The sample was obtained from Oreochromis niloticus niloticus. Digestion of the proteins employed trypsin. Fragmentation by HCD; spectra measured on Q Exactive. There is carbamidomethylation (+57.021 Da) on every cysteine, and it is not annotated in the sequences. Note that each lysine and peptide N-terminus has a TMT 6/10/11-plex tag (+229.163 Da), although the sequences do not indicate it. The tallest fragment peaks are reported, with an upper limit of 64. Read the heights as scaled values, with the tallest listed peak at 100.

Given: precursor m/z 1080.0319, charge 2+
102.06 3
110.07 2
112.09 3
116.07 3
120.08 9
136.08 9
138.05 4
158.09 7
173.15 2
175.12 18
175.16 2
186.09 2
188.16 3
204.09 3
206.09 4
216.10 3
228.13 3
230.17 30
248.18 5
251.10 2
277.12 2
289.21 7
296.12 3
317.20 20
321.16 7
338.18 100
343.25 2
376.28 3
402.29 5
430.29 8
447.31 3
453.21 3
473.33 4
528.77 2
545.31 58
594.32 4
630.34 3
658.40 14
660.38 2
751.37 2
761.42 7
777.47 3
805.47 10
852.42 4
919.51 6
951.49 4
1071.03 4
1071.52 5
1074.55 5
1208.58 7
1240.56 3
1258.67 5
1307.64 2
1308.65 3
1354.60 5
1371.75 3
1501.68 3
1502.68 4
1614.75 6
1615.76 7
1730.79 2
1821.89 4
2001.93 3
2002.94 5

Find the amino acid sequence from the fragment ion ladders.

A neutral mass of 2158.049 Da follows from the precursor at m/z 1080.0319 with charge 2+.

Start at 19.018 (water plus a proton) and follow the y series from the C-terminus:
y1 175.12: +156.10 = R
y2 338.18: +163.06 = Y
y3 453.21: +115.03 = D
y? 751.37: +298.16 = an unassigned stretch
y? 852.42: +101.05 = T
y? 951.49: +99.07 = V
y? 1240.56: +289.07 = a mass that would fit C(+57.02) + E
y? 1354.60: +114.04 = N
y? 1501.68: +147.08 = F
y? 1614.75: +113.07 = L/I
Final y -> MH+: 544.31 = an unassigned stretch

Here is the b series, read from the N-terminus and starting from a proton (1.007):
b1 317.20: +316.19 = S with the terminal +229.16
b2 430.29: +113.09 = L/I
b3 545.31: +115.02 = D
b4 658.40: +113.09 = L/I
b5 805.47: +147.07 = F
b6 919.51: +114.04 = N
b8 1208.58: +289.07 = a mass that would fit C(+57.02) + E
b9 1307.64: +99.06 = V
b? 1821.89: +514.25 = an unassigned stretch
MH+ - H2O - last b ion: 319.16 = a mass that would fit R + Y

The steps fix SLDLFN<289.07>VT<298.16>DYR, where a mass stands for residues that they leave open. Each L may be isoleucine.

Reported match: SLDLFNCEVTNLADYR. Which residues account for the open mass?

289.07 Da is C(+57.02)E, whose residues add up to 289.073.
298.16 Da is NLA, whose residues add up to 298.164.
The peptide's calculated mass is 2158.057 Da.

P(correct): 0.99
Assignments:
102.06	E immonium
112.09	R-NH3 immonium
120.08	F immonium
136.08	Y immonium
158.09	y1-NH3
175.12	y1
216.10	TN internal
228.13	NL internal
230.17	intact tag
289.21	a1
317.20	b1
321.16	y2-NH3
338.18	y2
402.29	a2
430.29	b2
453.21	y3
545.31	b3
658.40	b4
751.37	y6
777.47	a5
805.47	b5
852.42	y7
919.51	b6
951.49	y8
1071.03	p-H2O++
1071.52	p-NH3++
1208.58	b8
1240.56	y10
1307.64	b9
1308.65	b9 iso1
1354.60	y11
1501.68	y12
1502.68	y12 iso1
1614.75	y13
1615.76	y13 iso1
1821.89	b14